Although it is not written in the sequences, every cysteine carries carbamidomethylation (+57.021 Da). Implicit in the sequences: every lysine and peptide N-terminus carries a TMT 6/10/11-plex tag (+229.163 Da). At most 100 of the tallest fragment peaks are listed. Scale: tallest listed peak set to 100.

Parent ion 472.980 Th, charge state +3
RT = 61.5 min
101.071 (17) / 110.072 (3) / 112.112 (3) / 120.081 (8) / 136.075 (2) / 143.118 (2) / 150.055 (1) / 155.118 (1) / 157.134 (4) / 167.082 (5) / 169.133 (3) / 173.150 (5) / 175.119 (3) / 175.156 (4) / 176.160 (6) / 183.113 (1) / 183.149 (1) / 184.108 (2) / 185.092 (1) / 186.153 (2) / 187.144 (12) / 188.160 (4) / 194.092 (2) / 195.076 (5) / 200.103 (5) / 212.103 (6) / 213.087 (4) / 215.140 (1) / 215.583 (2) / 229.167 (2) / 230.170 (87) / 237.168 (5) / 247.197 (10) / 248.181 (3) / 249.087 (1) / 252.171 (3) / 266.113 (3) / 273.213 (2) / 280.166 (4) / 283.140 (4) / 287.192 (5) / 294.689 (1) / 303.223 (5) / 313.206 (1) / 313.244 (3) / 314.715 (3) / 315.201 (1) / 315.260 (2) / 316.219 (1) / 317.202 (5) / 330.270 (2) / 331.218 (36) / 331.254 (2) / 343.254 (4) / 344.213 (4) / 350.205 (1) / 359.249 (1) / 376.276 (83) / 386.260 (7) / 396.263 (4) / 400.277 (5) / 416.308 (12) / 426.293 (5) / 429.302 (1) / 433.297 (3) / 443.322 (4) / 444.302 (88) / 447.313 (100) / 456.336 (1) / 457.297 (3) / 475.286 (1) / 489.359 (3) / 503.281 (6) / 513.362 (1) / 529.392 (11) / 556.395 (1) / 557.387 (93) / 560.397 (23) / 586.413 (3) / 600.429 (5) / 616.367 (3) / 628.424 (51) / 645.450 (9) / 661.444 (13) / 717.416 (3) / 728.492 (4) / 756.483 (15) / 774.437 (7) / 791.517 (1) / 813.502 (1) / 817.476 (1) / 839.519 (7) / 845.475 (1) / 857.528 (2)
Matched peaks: y1 +K = 376.276; y2 +A = 447.313; y3 +L = 560.397; y4 +T = 661.444; b1 +T = 331.218; b2 +L = 444.302; b3 +L = 557.387; b4 +A = 628.424; b5 +Q = 756.483; b6 +T = 857.528; y1-NH3 = 359.249; y2-H2O = 429.302; b2-H2O = 426.293; b6-H2O = 839.519; a1 = 303.223; a2 = 416.308; a3 = 529.392; a4 = 600.429; a5 = 728.492; int(TL-CO) = 187.144; int(AQ) = 200.103; int(TL) = 215.140; imm. Q = 101.071; cleaved tag = 230.170
Peptide candidates:
1. TLLAQTLAK | confident, 99%
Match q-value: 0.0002

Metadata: Material from Mus musculus was analysed. The sample: material: skeletal muscle. Protease: trypsin. Instrument for these spectra: Q Exactive HF.